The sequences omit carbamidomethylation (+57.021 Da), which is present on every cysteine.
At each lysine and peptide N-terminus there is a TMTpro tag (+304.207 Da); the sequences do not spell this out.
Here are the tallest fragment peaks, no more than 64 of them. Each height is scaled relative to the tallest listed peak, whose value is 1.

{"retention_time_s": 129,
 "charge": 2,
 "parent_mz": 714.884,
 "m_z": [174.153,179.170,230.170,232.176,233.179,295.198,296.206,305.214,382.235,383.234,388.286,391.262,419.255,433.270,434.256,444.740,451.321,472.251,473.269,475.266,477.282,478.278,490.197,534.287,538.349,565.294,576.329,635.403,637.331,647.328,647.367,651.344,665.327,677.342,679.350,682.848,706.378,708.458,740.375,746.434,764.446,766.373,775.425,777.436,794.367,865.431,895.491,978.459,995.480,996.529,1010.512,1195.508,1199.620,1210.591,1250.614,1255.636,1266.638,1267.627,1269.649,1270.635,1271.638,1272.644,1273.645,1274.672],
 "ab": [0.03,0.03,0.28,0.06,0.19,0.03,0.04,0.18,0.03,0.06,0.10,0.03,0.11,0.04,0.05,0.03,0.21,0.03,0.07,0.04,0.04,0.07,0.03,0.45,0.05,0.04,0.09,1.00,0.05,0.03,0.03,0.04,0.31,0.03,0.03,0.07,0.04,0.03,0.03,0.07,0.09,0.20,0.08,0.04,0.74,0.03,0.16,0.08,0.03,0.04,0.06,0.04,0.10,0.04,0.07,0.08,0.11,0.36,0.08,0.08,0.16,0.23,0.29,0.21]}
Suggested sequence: NDMEPSK
Probability correct: 0.99
Other candidates: none close
Modifications: only the fixed ones; Monoisotopic mass: 1427.7576 Da; Matched intensity: 51%; Cleavages seen: 6 of 6; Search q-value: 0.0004; Organism: Homo sapiens; Neutral mass: 1427.753 Da
Peaks accounted for:
m/z 305.214: whole tag
m/z 391.262: a1
m/z 419.255: b1
m/z 451.321: y1
m/z 534.287: b2
m/z 538.349: y2
m/z 635.403: y3
m/z 637.331: a3
m/z 665.327: b3
m/z 706.378: p-NH3²⁺
m/z 746.434: y4-H2O
m/z 764.446: y4
m/z 766.373: a4
m/z 794.367: b4
m/z 895.491: y5
m/z 978.459: b6
m/z 1010.512: y6

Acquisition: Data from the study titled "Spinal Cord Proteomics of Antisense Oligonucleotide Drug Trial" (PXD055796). The sample was sourced from Homo sapiens. Sample conditions: run type: fraction series; material: spinal cord tissue; extract: high-pH reversed-phase peptide fraction; fraction: 57. enzyme=trypsin. The spectra come from Orbitrap Astral, and fragmentation was by HCD.